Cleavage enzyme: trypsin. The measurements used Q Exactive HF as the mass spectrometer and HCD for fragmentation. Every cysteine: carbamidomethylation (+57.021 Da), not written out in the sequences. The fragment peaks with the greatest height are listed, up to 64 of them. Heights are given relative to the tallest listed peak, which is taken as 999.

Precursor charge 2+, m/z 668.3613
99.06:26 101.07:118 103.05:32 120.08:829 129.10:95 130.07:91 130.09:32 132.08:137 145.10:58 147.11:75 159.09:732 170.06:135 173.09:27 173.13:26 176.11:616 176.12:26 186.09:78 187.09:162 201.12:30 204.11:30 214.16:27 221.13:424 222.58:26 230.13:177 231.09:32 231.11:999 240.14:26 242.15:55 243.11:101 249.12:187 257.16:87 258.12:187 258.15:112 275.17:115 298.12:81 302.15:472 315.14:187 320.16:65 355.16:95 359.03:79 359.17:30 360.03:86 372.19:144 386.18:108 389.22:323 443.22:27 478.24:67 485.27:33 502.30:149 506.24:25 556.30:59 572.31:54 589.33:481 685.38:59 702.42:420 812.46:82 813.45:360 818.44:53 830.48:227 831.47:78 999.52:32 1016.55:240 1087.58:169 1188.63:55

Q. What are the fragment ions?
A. 101.07 is imm Q, 120.08 is imm F, 129.10 is y1-H2O, 130.09 is y1-NH3, 145.10 is int(TA-CO), 147.11 is y1, 159.09 is imm W, 173.09 is int(TA), 173.13 is int(LS-CO), 201.12 is int(LS), 214.16 is int(QL-CO), 221.13 is a2, 231.11 is b2-H2O, 242.15 is int(QL), 243.11 is int(NQ), 249.12 is b2, 257.16 is y2-H2O, 258.15 is y2-NH3, 275.17 is y2, 302.15 is b3-H2O, 320.16 is b3, 359.17 is int(TAW), 372.19 is y3-NH3, 386.18 is int(AWQ), 389.22 is y3, 478.24 is a4, 485.27 is y4-NH3, 502.30 is y4, 506.24 is b4, 572.31 is y5-NH3, 589.33 is y5, 685.38 is y6-NH3, 702.42 is y6, 812.46 is y7-H2O, 813.45 is y7-NH3, 830.48 is y7, 999.52 is y8-NH3, 1016.55 is y8, 1087.58 is y9, 1188.63 is y10

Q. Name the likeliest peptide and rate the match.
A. FTAWQLSLNQK (near certain, 99%)